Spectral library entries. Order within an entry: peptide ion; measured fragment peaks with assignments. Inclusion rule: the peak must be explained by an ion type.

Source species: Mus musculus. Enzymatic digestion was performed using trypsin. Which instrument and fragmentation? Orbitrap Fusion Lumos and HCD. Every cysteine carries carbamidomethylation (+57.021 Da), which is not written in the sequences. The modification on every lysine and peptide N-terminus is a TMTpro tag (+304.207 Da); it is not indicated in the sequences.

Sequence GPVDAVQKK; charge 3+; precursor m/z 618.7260
101.071(5.6) immonium Q
305.214(45.9) tag ion
362.236(51.7) b1
451.320(100.0) y1
506.345(11.4) y3(2+)
558.358(18.0) b3
591.396(57.2) y5(2+)
673.383(98.0) b4
702.428(18.5) b8(2+)
744.422(34.0) b5
746.971(29.5) y8(2+)
843.492(34.1) b6
883.621(22.8) y2
971.542(18.1) b7
1011.676(18.1) y3
1110.747(12.3) y4
1181.786(10.4) y5
Certainty: almost certain

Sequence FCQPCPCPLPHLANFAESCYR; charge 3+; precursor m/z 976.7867
110.071(13.6) immonium H
136.076(4.9) immonium Y
175.119(12.2) y1
207.124(20.2) int. PH-28
223.155(5.2) int. HL-28
230.096(39.1) int. PC-28
235.119(44.7) int. PH
251.151(4.3) int. HL
258.091(46.7) int. PC
289.097(4.8) int. CQ
305.215(8.7) tag ion
321.157(4.0) y2-17
348.203(8.4) int. LPH
355.142(4.2) int. PCP
386.149(3.9) int. CQP
424.291(6.1) a1
452.283(29.0) b1
468.227(11.2) int. PCPL
515.174(6.9) int. PCPC
568.225(4.1) y4-17
585.247(22.7) y4
612.315(30.2) b2
684.311(8.1) y11(2+)
712.381(11.5) a3
714.293(5.9) y5
732.838(9.0) y12(2+)
740.373(100.0) b3
785.325(10.2) y6
849.900(5.4) b11(2+)
906.448(7.7) b12(2+)
932.395(9.9) y7
969.461(13.1) a5
980.430(4.9) b5-17
997.455(49.5) b5
1029.418(5.1) y8-17
1046.437(17.4) y8
1117.474(47.9) y9
1226.545(5.5) a7
1230.557(38.3) y10
1254.539(11.7) b7
1368.618(7.0) b20-18(2+)
1447.652(7.0) b9-17
1464.667(47.9) b9
1674.811(9.5) y14
1675.816(13.0) y14 13C
Certainty: almost certain

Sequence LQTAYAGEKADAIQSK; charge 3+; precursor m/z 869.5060
305.215(68.4) tag ion
390.303(36.0) a1
418.299(100.0) b1
451.320(60.0) y1
538.351(61.5) y2
546.357(33.4) b2
647.407(18.3) b3
666.411(59.6) y3
718.443(35.4) b4
734.953(20.1) y8(2+)
779.492(21.0) y4
785.958(17.0) b9(2+)
850.531(63.5) y5
878.994(58.7) b11(2+)
881.501(22.0) b5
914.505(44.9) b12(2+)
952.539(31.6) b6
971.056(23.5) b13(2+)
1138.603(23.3) b8
Certainty: almost certain